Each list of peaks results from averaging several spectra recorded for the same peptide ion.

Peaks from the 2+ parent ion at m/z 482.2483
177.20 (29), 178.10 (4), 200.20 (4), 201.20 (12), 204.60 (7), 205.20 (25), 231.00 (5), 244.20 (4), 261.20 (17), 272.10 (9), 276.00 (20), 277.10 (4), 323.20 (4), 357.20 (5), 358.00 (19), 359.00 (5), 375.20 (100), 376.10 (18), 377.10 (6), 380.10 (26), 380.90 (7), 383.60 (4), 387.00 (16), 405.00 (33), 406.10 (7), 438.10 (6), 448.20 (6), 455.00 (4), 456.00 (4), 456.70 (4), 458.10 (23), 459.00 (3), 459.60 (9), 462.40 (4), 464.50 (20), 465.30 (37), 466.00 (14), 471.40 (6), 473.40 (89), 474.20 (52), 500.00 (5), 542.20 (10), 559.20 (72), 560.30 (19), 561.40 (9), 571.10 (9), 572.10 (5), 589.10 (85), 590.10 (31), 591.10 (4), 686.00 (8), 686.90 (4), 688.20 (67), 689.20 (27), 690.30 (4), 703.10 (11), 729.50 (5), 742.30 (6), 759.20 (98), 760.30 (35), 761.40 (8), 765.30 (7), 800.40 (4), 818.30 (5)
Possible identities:
- GFAEALNNK: 0.99
PTMs: none; Molecular formula: C42H66N12O14; Theoretical neutral mass: 962.4821 Da; Protein: Acid stress chaperone HdeA (hdeA, P0AES9); Protein's organism: Escherichia coli; Residues the ladder does not order: G1-F2, A5-L6, N8-K9
Identified fragments:
205.20	b2
261.20	y2
276.00	b3
358.00	y3-NH3
359.00	y3-NH3 isotope
375.20	y3
376.10	y3 isotope
380.10	y7++
387.00	b4-H2O
405.00	b4
406.10	b4 isotope
458.10	b5-H2O
459.00	b5-H2O isotope
473.40	prec-H2O++
542.20	y5-NH3
559.20	y5
560.30	y5 isotope
571.10	b6-H2O
589.10	b6
590.10	b6 isotope
688.20	y6
689.20	y6 isotope
703.10	b7
742.30	y7-NH3
759.20	y7
760.30	y7 isotope

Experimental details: The sample is from Escherichia coli. Peptides were fragmented with CID. Expect fragment mass errors of up to 0.5 m/z.